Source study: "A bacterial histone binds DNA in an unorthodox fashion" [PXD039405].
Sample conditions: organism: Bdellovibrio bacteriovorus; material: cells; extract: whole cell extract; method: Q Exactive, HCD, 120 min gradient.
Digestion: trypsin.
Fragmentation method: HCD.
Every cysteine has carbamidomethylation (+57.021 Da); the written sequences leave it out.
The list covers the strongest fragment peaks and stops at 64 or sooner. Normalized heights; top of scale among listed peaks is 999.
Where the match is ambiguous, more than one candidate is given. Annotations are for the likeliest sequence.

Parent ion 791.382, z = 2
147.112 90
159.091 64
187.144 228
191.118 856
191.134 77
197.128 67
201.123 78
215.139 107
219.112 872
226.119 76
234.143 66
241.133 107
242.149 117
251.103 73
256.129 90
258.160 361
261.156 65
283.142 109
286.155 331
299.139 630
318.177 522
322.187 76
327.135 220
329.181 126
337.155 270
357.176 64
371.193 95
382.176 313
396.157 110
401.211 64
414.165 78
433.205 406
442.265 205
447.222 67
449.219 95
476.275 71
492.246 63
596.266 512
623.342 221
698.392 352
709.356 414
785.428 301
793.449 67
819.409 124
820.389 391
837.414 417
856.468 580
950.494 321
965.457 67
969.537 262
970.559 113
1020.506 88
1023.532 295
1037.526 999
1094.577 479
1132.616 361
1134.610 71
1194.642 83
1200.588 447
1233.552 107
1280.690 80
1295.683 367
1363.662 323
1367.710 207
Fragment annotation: 147.112 -> y1 +K | 261.156 -> y2 +N | 318.177 -> y3 +G | 433.205 -> y4 +D | 596.266 -> y5 +Y | 709.356 -> y6 +L | 837.414 -> y7 +Q | 950.494 -> y8 +I | 1037.526 -> y9 +S | 1200.588 -> y10 +Y | 1363.662 -> y11 +Y | 219.112 -> b2 +AF | 382.176 -> b3 +Y | 819.409 -> y7-H2O | 820.389 -> y7-NH3 | 1020.506 -> y9-NH3 | 191.118 -> a2 | 201.123 -> int SI | 242.149 -> int IQ | 251.103 -> int YS | 299.139 -> int YY-CO | 327.135 -> int YY | 329.181 -> int SIQ | 396.157 -> int YYS-H2O | 414.165 -> int YYS | 442.265 -> int SIQL | 492.246 -> int YSIQ
Peptide matches:
  AFYYSIQLYDGNK - almost certain
Molecular formula: C75H104N16O22
Theoretical neutral mass: 1580.7511 Da
Matched intensity: 58%
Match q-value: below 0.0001
Probable co-eluting peptide: ITSSVATEAVFELSK, 2+, precursor 791.42. Ions: 215.139 -> b2 | 234.143 -> y2 | 476.275 -> y4 | 623.342 -> y5 | 793.449 -> y7 | 1023.532 -> y9 | 1094.577 -> y10 | 1367.710 -> y13